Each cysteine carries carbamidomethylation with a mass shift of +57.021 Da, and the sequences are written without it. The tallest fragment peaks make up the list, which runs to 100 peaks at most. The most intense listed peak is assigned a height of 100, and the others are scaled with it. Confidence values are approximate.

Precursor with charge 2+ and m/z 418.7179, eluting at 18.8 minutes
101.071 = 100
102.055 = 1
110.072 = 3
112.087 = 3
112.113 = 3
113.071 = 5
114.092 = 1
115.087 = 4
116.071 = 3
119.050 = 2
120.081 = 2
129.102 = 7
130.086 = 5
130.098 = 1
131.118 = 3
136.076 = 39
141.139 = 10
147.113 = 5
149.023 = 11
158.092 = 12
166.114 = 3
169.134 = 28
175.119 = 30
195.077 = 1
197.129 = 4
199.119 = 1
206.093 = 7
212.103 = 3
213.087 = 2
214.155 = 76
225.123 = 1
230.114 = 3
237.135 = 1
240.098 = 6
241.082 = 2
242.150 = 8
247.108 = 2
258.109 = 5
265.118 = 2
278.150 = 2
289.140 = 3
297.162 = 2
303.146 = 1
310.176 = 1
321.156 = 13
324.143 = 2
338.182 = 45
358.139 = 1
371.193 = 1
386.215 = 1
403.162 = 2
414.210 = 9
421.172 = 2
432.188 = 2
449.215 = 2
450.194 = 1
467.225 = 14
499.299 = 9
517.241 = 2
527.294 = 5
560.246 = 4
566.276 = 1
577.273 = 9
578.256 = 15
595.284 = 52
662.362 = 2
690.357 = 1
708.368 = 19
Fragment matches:
a2: 101.071
imm E: 102.055
imm R-NH3: 112.087
imm Y: 136.076
a3: 214.155
b3: 242.150
y4-H2O^2: 289.140
y3-H2O: 421.172
internal-REY: 449.215
a5: 499.299
b5: 527.294
y4-H2O: 577.273
y4-NH3: 578.256
y4: 595.284
a6: 662.362
b6: 690.357
y5: 708.368
Peptide call: GAIREYQ [tentative]; alternatively GAIERYQ [speculative]
Two adjacent residues could be the other way round.
Observed mass: 835.421 Da

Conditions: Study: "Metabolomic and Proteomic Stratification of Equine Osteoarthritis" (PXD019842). Sample species: Equus caballus. Sample conditions: material: synovial fluid; extract: ProteoMiner depleted. Protein cleavage by trypsin. Note that the instrument was Q Exactive.